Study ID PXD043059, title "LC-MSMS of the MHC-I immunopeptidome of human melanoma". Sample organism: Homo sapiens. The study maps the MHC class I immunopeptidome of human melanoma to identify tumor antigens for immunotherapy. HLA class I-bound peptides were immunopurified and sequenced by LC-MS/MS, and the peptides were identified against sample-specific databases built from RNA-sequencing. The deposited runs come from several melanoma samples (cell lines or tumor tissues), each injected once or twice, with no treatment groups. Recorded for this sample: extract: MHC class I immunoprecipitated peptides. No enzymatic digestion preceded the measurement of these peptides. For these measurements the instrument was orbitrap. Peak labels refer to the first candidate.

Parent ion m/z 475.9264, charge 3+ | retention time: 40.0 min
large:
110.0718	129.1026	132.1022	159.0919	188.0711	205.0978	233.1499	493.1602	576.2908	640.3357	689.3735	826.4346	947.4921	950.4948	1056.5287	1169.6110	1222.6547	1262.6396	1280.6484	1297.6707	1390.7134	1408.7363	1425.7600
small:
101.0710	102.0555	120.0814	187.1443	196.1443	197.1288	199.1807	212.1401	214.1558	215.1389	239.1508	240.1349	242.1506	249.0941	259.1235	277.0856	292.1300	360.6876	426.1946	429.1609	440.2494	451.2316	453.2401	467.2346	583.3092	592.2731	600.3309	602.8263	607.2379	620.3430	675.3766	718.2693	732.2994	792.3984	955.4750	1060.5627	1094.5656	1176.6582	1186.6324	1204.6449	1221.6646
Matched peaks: 205.0978 is y1 +W | 292.1300 is y2 +S | 576.2908 is y4 +RQ | 689.3735 is y5 +L | 826.4346 is y6 +H | 955.4750 is y7 +E | 1056.5287 is y8 +T | 1169.6110 is y9 +L | 1297.6707 is y10 +Q | 600.3309 is b5 | 1221.6646 is b10 | 1280.6484 is y10-NH3 | 640.3357 is y10-H2O^2+ | 239.1508 is b2-H2O | 240.1349 is b2-NH3 | 583.3092 is b5-NH3 | 360.6876 is b6-NH3^2+ | 1204.6449 is b10-NH3 | 602.8263 is b10-NH3^2+ | 1425.7600 is precursor | 187.1443 is int. LT-CO | 197.1288 is int. LT-H2O | 214.1558 is int. QL-CO | 215.1389 is int. LT | 242.1506 is int. QL | 101.0710 is Q immonium | 102.0555 is E immonium | 110.0718 is H immonium | 159.0919 is W immonium
Interpretation: KQLTEHLRQSW
Certainty: 99%
PTMs: none; Chemical formula: C63H100N20O18; Calculated mass: 1424.7524 Da; Error: +3.4 ppm; Explained intensity: 57%; Bond coverage: 9 of 10; From protein: Coiled-coil domain-containing protein 22 (CCDC22, O60826); Protein positions: 250-260; Neutral mass: 1424.757 Da; Order not fixed by the main ion series: R8-Q9